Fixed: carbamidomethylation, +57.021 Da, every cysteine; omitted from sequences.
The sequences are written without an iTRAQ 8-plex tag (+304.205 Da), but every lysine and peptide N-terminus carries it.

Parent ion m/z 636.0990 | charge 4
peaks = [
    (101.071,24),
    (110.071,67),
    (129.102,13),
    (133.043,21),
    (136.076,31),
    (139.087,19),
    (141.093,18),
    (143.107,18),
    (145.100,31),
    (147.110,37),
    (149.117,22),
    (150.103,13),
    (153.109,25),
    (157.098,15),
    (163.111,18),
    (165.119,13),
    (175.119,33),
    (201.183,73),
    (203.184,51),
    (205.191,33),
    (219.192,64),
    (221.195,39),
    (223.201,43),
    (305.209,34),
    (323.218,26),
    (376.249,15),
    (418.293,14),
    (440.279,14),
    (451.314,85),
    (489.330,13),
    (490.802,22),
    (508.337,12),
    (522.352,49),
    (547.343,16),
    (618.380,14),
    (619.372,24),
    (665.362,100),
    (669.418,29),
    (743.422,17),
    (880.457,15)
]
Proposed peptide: NKESFDVGCNLFAK
Confidence in the match: very strong
Formula: C92[13C]21H181N28[15N]3O32S
Theoretical neutral mass: 2540.3825 Da
Error: -6.1 ppm
Share of listed intensity explained: 29%
Cleavages seen: 6 of 13
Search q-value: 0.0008
Protein: Chloride intracellular channel protein 2 (CLIC2, A0A452EWE3)
Taxon: Capra hircus
Measured neutral mass: 2540.367 Da
Matched peaks: C(cam) immonium 133.043 | whole tag 305.209 | y(1) 451.314 | b(3)²⁺ 490.802 | y(2) 522.352 | b(6)²⁺ 665.362 | y(3) 669.418 | b(10)²⁺ 880.457

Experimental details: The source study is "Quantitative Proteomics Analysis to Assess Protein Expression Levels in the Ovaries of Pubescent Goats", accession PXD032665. The biological material was derived from Capra hircus. Cleaved with trypsin. The measurements were made on Q Exactive HF.